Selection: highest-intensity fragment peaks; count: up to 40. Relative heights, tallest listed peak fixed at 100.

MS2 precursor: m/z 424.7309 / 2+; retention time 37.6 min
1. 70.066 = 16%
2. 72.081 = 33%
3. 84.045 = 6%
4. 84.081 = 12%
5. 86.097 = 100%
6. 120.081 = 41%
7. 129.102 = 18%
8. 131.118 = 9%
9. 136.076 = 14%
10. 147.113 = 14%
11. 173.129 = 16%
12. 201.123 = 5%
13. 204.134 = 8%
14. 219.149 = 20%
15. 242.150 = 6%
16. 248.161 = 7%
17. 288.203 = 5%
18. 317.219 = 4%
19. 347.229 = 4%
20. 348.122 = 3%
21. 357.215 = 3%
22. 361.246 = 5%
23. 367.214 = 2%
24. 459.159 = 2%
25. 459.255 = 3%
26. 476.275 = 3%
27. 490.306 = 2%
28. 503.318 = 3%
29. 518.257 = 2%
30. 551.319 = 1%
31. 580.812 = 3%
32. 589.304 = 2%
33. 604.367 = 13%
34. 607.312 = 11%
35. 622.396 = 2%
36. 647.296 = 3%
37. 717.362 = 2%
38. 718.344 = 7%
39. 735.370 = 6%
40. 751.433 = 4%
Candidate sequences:
  IQMDTLK, 98%
Modified residues: none; Formula: C36H65N9O12S; Backbone bonds with an ion: 5 of 6; Organism: Mus musculus; Observed mass: 847.447 Da
Peak labels:
mz,ion
84.05,Q-NH3 immonium
84.08,K-NH3 immonium
86.10,L/I immonium
129.10,y1-H2O
147.11,y1
242.15,b2
348.12,int MDT
361.25,y3
476.28,y4
589.30,y5-H2O
607.31,y5
717.36,y6-H2O
718.34,y6-NH3
735.37,y6

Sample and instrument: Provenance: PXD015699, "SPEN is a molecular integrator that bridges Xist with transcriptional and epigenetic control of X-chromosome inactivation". In terms of species, the sample is from Mus musculus. Experimental condition: material: nuclear extract; extract: GFP-trap immunoprecipitate. Protein cleavage by trypsin. Fragmentation: HCD; instrument: Q Exactive HF-X.